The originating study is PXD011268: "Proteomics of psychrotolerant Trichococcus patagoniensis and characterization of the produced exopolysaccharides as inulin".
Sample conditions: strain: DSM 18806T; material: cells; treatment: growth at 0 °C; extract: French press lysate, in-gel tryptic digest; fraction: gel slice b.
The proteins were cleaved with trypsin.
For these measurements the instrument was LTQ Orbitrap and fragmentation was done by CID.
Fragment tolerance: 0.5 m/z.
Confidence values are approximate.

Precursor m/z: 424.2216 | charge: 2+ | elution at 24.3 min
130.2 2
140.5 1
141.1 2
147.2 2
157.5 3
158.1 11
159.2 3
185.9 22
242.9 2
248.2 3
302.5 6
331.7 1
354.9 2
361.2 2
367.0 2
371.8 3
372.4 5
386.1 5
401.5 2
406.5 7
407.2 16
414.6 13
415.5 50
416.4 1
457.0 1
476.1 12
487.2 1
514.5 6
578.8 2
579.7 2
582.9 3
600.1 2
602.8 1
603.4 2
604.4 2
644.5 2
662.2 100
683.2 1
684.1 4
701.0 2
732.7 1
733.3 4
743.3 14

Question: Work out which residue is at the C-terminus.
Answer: Lysine (K)

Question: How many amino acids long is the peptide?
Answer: It has 7 residues.

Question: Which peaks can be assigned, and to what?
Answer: 147.2 y1, 158.1 a2, 185.9 b2, 248.2 y2, 354.9 b3-17, 415.5 precursor-18^2, 476.1 y4, 662.2 y5, 684.1 b6-17, 733.3 y6

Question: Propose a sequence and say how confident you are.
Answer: NAWDLTK
Confidence: 99%
Alternative assignments: none

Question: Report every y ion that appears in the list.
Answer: y1, y2, y4, y5 and y6.

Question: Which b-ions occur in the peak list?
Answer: b2.

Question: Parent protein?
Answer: Glutamyl-tRNA(Gln) amidotransferase subunit A (gatA, A0A2T5IMB0), residues 141 to 147.

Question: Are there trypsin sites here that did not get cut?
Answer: No.